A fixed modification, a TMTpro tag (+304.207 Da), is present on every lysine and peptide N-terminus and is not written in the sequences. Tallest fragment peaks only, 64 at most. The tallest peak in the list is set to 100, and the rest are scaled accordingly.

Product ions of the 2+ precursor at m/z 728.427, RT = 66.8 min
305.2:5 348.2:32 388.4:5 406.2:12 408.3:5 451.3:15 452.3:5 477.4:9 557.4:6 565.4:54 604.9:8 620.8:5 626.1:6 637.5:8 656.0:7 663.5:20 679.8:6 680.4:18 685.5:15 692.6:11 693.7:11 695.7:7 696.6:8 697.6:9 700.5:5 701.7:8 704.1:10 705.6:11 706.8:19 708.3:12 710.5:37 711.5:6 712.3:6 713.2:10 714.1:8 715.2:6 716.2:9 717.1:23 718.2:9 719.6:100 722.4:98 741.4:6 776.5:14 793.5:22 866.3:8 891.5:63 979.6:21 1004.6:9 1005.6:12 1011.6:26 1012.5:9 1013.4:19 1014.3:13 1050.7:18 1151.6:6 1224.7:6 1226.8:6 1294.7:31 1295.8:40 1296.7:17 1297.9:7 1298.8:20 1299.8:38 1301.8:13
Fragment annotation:
| m/z | ion |
|---|---|
| 388.4 | y4-H2O 2+ |
| 406.2 | b1 |
| 451.3 | y1 |
| 452.3 | y1 M+1 |
| 477.4 | b2 |
| 565.4 | y2 |
| 663.5 | b3 |
| 680.4 | y3 |
| 719.6 | precursor-H2O 2+ |
| 776.5 | b4 |
| 793.5 | y4 |
| 891.5 | b5 |
| 979.6 | y5 |
| 1005.6 | b6 |
| 1050.7 | y6 |
Peptide call: TAWLDNK
Est. probability: 98%
Formula: C54[13C]14H108N12[15N]4O18; Theoretical neutral mass: 1454.8379 Da; Intensity explained: 36%; Bonds covered: 6 of 6; Observed mass: 1454.839 Da

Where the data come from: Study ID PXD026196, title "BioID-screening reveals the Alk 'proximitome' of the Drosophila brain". This sample is of Drosophila melanogaster origin. Sample details: material: larval brain; extract: streptavidin pull-down of biotinylated proteins. Digestion protease: trypsin. The spectra come from Orbitrap Fusion Lumos, and fragmentation was by CID. Expect fragment mass errors of up to 0.5 m/z.